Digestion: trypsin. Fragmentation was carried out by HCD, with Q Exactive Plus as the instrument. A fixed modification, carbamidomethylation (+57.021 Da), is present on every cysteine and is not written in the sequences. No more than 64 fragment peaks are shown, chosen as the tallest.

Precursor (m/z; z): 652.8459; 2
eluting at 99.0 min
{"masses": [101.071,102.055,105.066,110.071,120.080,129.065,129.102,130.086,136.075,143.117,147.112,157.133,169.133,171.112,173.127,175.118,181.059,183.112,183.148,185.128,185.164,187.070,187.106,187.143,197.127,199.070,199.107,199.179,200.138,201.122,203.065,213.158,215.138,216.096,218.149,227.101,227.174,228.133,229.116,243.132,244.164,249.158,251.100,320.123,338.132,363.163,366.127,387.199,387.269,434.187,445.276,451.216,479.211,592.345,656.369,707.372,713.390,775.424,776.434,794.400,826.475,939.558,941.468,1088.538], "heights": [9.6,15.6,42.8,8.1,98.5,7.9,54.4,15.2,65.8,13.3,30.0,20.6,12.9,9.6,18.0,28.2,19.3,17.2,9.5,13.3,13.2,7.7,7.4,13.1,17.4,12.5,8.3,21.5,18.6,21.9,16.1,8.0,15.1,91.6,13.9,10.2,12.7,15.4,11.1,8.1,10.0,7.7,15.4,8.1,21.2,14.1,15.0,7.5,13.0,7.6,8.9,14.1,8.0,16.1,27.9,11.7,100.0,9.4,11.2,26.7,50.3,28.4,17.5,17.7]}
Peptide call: SDYLLGPGDVLR
Confidence in the match: 0.99
Mods: none
Elemental formula: C58H93N15O19
Calculated mass: 1303.6772 Da
Precursor error: +0.0 ppm
Backbone bonds with an ion: 7 of 11
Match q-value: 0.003
Neutral mass: 1303.677 Da
Order not shown by the fragments: S1-D2, P7-D9, V10-L11
Interpreted peaks: 136.075 is imm Y; 175.118 is y1; 203.065 is b2; 338.132 is a3; 366.127 is b3; 387.269 is y3; 451.216 is a4; 479.211 is b4; 656.369 is y6; 713.390 is y7; 826.475 is y8; 939.558 is y9